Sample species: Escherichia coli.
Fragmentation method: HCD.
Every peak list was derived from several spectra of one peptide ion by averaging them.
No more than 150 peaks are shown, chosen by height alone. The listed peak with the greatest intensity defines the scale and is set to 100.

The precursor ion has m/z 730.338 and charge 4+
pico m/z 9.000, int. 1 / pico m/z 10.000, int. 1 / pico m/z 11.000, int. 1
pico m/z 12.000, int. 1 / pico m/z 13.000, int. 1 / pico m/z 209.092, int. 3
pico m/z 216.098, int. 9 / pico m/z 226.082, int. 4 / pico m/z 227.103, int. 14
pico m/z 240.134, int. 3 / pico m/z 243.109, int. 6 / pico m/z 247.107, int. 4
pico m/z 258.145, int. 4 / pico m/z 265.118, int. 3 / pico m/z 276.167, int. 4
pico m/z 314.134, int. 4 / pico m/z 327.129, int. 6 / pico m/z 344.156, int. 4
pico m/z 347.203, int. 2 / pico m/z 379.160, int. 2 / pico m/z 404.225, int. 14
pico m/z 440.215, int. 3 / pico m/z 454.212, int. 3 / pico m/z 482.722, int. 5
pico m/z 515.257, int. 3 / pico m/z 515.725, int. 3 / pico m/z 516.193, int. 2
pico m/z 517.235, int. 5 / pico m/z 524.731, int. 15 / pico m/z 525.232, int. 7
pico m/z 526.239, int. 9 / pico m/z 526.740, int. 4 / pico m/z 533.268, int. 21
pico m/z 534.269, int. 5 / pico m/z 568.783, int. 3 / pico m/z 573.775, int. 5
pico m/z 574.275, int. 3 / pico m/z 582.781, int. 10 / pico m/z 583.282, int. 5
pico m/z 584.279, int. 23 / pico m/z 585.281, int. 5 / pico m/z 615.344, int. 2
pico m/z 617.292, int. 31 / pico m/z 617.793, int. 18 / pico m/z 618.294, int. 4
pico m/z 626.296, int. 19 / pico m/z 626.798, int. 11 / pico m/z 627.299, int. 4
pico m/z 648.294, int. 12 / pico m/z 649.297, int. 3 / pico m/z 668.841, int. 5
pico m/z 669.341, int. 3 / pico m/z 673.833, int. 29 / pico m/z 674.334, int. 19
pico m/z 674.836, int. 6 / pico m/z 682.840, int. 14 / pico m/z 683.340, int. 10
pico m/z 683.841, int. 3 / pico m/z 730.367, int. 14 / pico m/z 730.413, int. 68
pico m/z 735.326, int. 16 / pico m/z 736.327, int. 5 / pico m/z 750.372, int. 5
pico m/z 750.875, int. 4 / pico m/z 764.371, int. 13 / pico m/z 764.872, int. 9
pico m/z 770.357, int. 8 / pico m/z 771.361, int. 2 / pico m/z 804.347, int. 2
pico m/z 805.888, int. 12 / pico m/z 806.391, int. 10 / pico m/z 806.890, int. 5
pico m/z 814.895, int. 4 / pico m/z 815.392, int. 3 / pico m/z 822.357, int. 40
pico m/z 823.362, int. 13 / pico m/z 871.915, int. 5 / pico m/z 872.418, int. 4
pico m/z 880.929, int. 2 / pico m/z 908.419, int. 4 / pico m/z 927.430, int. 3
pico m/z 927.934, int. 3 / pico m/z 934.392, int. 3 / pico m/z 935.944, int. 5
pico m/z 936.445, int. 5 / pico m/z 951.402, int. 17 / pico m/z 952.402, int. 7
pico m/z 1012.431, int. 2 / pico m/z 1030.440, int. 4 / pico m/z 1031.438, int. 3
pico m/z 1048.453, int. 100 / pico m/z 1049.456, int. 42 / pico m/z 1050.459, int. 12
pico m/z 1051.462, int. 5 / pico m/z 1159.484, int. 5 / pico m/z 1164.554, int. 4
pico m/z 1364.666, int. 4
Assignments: 1048.453 -> y10, 1049.456 -> y10 isotope, 822.357 -> y8, 617.292 -> b11-H2O++, 673.833 -> b12-H2O++, 584.279 -> b5, 533.268 -> y5, 674.334 -> b12-H2O++ isotope, 626.296 -> b11++, 617.793 -> b11-H2O++ isotope, 951.402 -> y9, 735.326 -> y7, 524.731 -> y10++, 404.225 -> y4, 227.103 -> int. PE, 682.840 -> b12++, 764.371 -> b13++, 823.362 -> y8 isotope, 648.294 -> y6, 805.888 -> b14-H2O++, 1050.459 -> y10 2nd isotope, 626.798 -> b11++ isotope, 806.391 -> b14-H2O++ isotope, 582.781 -> b10++, 683.340 -> b12++ isotope, 526.239 -> b9++, 764.872 -> b13++ isotope, 216.098 -> int. TN, 770.357 -> b6, 525.232 -> y10++ isotope, 952.402 -> y9 isotope, 243.109 -> int. NQ, 674.836 -> b12-H2O++ 2nd isotope, 1159.484 -> y11-NH3, 736.327 -> y7 isotope, 573.775 -> b10-H2O++, 936.445 -> b16++ isotope, 806.890 -> b14-H2O++ 2nd isotope, 583.282 -> b10++ isotope, 517.235 -> b9-H2O++, 482.722 -> b8++, 935.944 -> b16++, 585.281 -> b5 isotope, 1051.462 -> y10 3rd isotope, 534.269 -> y5 isotope, 871.915 -> b15++, 314.134 -> int. PES, 1030.440 -> y10-H2O, 814.895 -> b14++, 1364.666 -> b12, 618.294 -> b11-H2O++ 2nd isotope, 276.167 -> y2, 526.740 -> b9++ isotope, 247.107 -> int. YT-H2O, 872.418 -> b15++ isotope, 258.145 -> int. GSL, 1164.554 -> b10, 344.156 -> int. TNQ, 627.299 -> b11++ 2nd isotope, 815.392 -> b14++ isotope, 927.430 -> b16-NH3++, 927.934 -> b16-NH3++ isotope, 649.297 -> y6 isotope, 515.725 -> y10-H2O++, 574.275 -> b10-H2O++ isotope, 515.257 -> y5-H2O, 240.134 -> int. GSL-H2O, 454.212 -> b7++, 265.118 -> int. YT, 1031.438 -> y10-H2O isotope, 683.841 -> b12++ 2nd isotope, 209.092 -> int. PE-H2O, 516.193 -> int. PESSD, 379.160 -> int. YTN, 771.361 -> b6 isotope, 804.347 -> y8-H2O, 347.203 -> y3
Peptide call: RPTNDWHGSLSLYTNQPESSDEGATR (99%)
Mods: none | Elemental formula: C122H184N38O46 | Cleavages seen: 20 of 25